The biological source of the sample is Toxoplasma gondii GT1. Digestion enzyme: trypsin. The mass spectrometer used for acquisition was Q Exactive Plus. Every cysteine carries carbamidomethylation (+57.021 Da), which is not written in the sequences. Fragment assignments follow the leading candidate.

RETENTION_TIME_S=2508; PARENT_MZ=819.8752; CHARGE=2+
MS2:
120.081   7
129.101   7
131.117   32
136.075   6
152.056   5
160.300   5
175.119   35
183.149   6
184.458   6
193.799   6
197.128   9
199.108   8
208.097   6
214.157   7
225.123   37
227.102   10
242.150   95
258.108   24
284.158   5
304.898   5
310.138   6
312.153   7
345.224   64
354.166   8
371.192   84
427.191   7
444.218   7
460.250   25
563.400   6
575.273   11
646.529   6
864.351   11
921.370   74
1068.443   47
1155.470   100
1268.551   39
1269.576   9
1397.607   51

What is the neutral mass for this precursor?
The value is 1637.736 Da, the product of (m/z − 1.00728) and 2.

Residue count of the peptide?
14 residues long.

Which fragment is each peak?
1155.470 y(10) | 242.150 b(2) | 371.192 b(3) | 921.370 y(8) | 345.224 y(3) | 1397.607 y(12) | 1068.443 y(9) | 1268.551 y(11) | 225.123 b(2)-17 | 175.119 y(1) | 460.250 y(4) | 258.108 QE internal | 575.273 y(5) | 864.351 y(7) | 354.166 b(3)-17 | 120.081 imm. F | 214.157 a(2)

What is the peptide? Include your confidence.
#1 LQEISFGCEDDGLR, probability 0.99

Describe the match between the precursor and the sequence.
The calculated m/z comes out at 819.8750, for an error of +0.2 ppm.